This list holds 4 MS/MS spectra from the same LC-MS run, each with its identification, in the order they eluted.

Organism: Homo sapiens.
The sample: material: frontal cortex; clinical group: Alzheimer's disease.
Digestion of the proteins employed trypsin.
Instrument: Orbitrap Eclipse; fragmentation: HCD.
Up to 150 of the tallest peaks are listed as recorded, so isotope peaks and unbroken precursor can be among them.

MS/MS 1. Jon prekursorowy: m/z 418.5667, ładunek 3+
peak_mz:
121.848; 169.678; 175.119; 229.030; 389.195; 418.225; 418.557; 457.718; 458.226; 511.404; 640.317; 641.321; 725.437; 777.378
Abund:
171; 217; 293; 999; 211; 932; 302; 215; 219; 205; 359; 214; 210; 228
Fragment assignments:
* 175.119 = y1
* 389.195 = y7++
* 457.718 = y8++
* 640.317 = y6
* 641.321 = y6 iso1
* 777.378 = y7
Peptide call: ILIHHGPSHSR [0.90]

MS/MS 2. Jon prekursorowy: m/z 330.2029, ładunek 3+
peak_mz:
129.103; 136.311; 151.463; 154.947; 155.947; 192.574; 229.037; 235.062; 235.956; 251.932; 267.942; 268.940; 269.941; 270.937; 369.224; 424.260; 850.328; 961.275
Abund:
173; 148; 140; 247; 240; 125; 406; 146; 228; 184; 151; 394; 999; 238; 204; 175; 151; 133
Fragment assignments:
* 369.224 = y3
* 424.260 = b4
Peptide call: KTPPPVPPR [0.90]

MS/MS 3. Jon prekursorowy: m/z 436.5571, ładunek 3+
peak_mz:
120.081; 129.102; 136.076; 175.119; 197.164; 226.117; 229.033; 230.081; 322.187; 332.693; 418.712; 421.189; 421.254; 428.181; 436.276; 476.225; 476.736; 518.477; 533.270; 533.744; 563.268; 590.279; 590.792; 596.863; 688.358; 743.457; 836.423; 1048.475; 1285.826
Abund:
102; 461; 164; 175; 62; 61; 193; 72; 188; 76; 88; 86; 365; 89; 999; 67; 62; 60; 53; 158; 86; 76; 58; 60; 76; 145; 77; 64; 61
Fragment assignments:
* 120.081 = immonium F
* 175.119 = y1
* 322.187 = y2
* 332.693 = y5++
* 418.712 = y7++
* 421.254 = y3
* 476.225 = y8++
* 533.744 = y9++
* 590.279 = y10++
* 836.423 = y7
* 1048.475 = y9-H2O
Peptide call: KLDDGDDKVFR [0.99]

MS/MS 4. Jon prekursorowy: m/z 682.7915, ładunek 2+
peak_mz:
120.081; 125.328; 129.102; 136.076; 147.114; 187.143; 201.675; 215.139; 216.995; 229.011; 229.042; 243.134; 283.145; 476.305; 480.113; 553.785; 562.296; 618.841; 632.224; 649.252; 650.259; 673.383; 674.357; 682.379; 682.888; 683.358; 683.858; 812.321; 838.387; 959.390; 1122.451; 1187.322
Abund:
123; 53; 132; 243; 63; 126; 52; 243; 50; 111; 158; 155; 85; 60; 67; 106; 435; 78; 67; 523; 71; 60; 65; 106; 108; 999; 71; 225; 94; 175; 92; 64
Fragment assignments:
* 120.081 = immonium F
* 136.076 = immonium Y
* 215.139 = a2
* 243.134 = b2
* 632.224 = y5-NH3
* 649.252 = y5
* 650.259 = y5 iso1
* 812.321 = y6
* 959.390 = y7
* 1122.451 = y8
Peptide call: ELYFYPGC[Carbamidomethyl]C[Carbamidomethyl]R [0.90]